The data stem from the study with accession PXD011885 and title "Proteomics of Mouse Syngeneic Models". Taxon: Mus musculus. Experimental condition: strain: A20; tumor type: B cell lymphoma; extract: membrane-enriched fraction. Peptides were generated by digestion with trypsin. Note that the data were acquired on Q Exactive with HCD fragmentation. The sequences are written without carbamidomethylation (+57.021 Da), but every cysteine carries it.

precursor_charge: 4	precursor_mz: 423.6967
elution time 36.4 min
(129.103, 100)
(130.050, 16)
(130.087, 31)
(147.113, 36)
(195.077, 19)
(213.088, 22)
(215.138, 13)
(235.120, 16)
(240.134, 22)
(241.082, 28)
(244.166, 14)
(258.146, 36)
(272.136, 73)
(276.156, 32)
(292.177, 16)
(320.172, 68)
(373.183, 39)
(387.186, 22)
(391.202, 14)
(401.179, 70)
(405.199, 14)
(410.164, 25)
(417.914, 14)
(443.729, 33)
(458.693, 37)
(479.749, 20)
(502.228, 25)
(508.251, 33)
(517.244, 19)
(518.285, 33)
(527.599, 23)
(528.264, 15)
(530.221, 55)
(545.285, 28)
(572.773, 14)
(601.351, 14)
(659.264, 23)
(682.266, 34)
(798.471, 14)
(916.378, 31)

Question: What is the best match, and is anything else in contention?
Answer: RDEEEEEEKLEEK
Reliability: near certain

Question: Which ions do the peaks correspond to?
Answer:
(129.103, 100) [y1-H2O]
(130.050, 16) [unassigned]
(130.087, 31) [y1-NH3]
(147.113, 36) [y1]
(195.077, 19) [unassigned]
(213.088, 22) [unassigned]
(215.138, 13) [unassigned]
(235.120, 16) [unassigned]
(240.134, 22) [unassigned]
(241.082, 28) [unassigned]
(244.166, 14) [unassigned]
(258.146, 36) [y2-H2O]
(272.136, 73) [b2]
(276.156, 32) [y2]
(292.177, 16) [unassigned]
(320.172, 68) [unassigned]
(373.183, 39) [a3]
(387.186, 22) [y3-H2O]
(391.202, 14) [unassigned]
(401.179, 70) [b3]
(405.199, 14) [y3]
(410.164, 25) [unassigned]
(417.914, 14) [unassigned]
(443.729, 33) [y7-H2O++]
(458.693, 37) [unassigned]
(479.749, 20) [unassigned]
(502.228, 25) [a4]
(508.251, 33) [y8-H2O++]
(517.244, 19) [unassigned]
(518.285, 33) [y4]
(527.599, 23) [unassigned]
(528.264, 15) [unassigned]
(530.221, 55) [b4]
(545.285, 28) [unassigned]
(572.773, 14) [y9-H2O++]
(601.351, 14) [unassigned]
(659.264, 23) [b5]
(682.266, 34) [unassigned]
(798.471, 14) [unassigned]
(916.378, 31) [unassigned]

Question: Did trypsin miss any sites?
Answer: Yes, 2: after R1 and K9.

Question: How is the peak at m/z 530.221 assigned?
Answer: Peak at m/z 530.221, assigned b4: the first 4 residues (RDEE), charge 1+.